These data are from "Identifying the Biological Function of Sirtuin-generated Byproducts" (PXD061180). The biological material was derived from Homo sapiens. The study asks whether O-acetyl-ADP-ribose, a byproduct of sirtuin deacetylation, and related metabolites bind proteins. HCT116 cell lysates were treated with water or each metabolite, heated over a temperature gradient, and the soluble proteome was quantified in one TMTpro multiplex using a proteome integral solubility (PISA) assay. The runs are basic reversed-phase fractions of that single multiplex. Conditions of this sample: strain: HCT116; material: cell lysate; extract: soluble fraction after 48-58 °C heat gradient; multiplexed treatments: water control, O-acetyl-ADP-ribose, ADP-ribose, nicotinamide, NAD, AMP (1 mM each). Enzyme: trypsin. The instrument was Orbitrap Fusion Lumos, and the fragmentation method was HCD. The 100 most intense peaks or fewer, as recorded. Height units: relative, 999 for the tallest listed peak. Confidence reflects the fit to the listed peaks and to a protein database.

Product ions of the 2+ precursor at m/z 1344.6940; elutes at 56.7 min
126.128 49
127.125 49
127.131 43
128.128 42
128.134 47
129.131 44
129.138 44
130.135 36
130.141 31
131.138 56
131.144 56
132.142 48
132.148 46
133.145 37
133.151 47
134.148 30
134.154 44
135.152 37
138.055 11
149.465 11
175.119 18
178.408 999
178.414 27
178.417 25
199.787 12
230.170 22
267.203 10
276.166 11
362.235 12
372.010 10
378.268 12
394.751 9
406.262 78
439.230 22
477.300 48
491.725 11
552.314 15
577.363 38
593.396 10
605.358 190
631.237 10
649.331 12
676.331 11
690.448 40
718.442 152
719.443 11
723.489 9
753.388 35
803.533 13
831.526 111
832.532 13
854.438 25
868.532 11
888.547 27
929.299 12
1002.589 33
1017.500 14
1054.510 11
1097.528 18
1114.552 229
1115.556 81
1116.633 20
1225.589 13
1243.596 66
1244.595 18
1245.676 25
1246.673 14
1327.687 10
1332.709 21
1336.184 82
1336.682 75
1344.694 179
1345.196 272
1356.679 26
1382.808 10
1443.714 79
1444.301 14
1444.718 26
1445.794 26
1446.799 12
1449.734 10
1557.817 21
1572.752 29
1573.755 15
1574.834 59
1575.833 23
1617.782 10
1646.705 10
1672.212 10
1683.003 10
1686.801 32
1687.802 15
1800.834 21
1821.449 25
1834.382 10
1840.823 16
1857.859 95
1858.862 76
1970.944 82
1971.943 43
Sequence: (tmtpro)-TAQILGNNESIEPYTSNIYTR
Conf.: secure, 99%
Other contenders: none
Molecular formula: C111[13C]7H187N29[15N]2O40; Mass error: +0.3 ppm; Share of listed intensity explained: 72%; Bond coverage: 19 of 20; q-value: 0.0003; Source protein: Ribonucleoside-diphosphate reductase large subunit (RRM1, P23921); Protein positions: 607-627; Protein's organism: Homo sapiens; Cleavage: one end was not made by the enzyme; Stretches of unproven order: S16-N17
Fragment matches:
126.13 → tag reporter
127.13 → tag reporter
127.13 → tag reporter
128.13 → tag reporter
128.13 → tag reporter
129.13 → tag reporter
129.14 → tag reporter
130.14 → tag reporter
130.14 → tag reporter
131.14 → tag reporter
131.14 → tag reporter
132.14 → tag reporter
132.15 → tag reporter
133.15 → tag reporter
133.15 → tag reporter
134.15 → tag reporter
134.15 → tag reporter
135.15 → tag reporter
175.12 → y(1)+
276.17 → y(2)+
378.27 → a(1)+
406.26 → b(1)+
439.23 → y(3)+
477.30 → b(2)+
552.31 → y(4)+
577.36 → a(3)+
605.36 → b(3)+
649.33 → y(5)-NH3+
676.33 → int. PYTSNI
690.45 → a(4)+
718.44 → b(4)+
719.44 → b(4)+ isotope
753.39 → y(6)+
803.53 → a(5)+
831.53 → b(5)+
832.53 → b(5)+ isotope
854.44 → y(7)+
888.55 → b(6)+
1002.59 → b(7)+
1017.50 → y(8)+
1097.53 → y(9)-NH3+
1114.55 → y(9)+
1115.56 → y(9)+ isotope
1116.63 → b(8)+
1225.59 → y(10)-H2O+
1243.60 → y(10)+
1244.60 → y(10)+ isotope
1245.68 → b(9)+
1246.67 → b(9)+ isotope
1332.71 → b(10)+
1336.18 → parent-NH3++
1336.68 → parent-NH3++ isotope
1344.69 → parent++
1345.20 → parent++ isotope
1356.68 → y(11)+
1443.71 → y(12)+
1444.72 → y(12)+ isotope
1445.79 → b(11)+
1446.80 → b(11)+ isotope
1557.82 → b(12)-NH3+
1572.75 → y(13)+
1573.76 → y(13)+ isotope
1574.83 → b(12)+
1575.83 → b(12)+ isotope
1686.80 → y(14)+
1687.80 → y(14)+ isotope
1800.83 → y(15)+
1840.82 → y(16)-NH3+
1857.86 → y(16)+
1858.86 → y(16)+ isotope
1970.94 → y(17)+
1971.94 → y(17)+ isotope